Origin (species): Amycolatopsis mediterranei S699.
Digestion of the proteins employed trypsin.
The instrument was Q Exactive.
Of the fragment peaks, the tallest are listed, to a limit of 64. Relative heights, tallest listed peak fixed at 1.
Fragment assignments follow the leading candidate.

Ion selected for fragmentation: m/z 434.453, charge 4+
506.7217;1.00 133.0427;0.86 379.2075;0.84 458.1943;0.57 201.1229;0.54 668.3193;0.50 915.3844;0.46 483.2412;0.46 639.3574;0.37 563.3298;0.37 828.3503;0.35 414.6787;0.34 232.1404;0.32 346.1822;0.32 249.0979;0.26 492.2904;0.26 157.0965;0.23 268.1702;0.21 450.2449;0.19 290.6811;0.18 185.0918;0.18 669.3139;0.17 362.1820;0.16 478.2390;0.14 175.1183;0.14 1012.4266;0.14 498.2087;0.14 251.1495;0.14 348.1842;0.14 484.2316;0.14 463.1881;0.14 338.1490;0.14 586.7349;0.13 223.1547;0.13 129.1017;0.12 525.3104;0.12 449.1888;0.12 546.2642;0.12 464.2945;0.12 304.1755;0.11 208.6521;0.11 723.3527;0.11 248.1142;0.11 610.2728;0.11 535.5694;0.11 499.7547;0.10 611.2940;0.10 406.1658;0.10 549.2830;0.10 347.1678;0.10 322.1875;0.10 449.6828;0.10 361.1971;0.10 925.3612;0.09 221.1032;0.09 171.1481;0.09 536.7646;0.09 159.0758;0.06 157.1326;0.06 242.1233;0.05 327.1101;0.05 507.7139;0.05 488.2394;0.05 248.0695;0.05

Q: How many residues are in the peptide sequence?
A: 15 residues in total.

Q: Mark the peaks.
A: 175.1183 [y1] | 232.1404 [y2] | 346.1822 [y3] | 483.2412 [y4] | 242.1233 [y4(2+)] | 611.2940 [y5] | 668.3193 [y6] | 828.3503 [y7] | 414.6787 [y7(2+)] | 915.3844 [y8] | 458.1943 [y8(2+)] | 1012.4266 [y9] | 506.7217 [y9(2+)] | 338.1490 [y9(3+)] | 586.7349 [y10(2+)] | 379.2075 [b3] | 492.2904 [b4] | 563.3298 [b5] | 723.3527 [b6] | 362.1820 [b6(2+)] | 406.1658 [y7-17(2+)] | 449.1888 [y8-18(2+)] | 449.6828 [y8-17(2+)] | 498.2087 [y9-17(2+)] | 361.1971 [b3-18] | 464.2945 [a4] | 157.0965 [internal PS-28] | 185.0918 [internal PS] | 223.1547 [internal HI-28] | 248.0695 [internal SC[+57.0215]] | 251.1495 [internal HI] | 322.1875 [internal HIA] | 450.2449 [internal QHIA] | 133.0427 [imm(C(cam))]

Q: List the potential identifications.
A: LQHIAC[+57.0215]PSC[+57.0215]GQHNGR (confidence 0.99)

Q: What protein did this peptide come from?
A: Large ribosomal subunit protein bL32 (rpmF, A0A9R0NTH6), residues 40 to 54.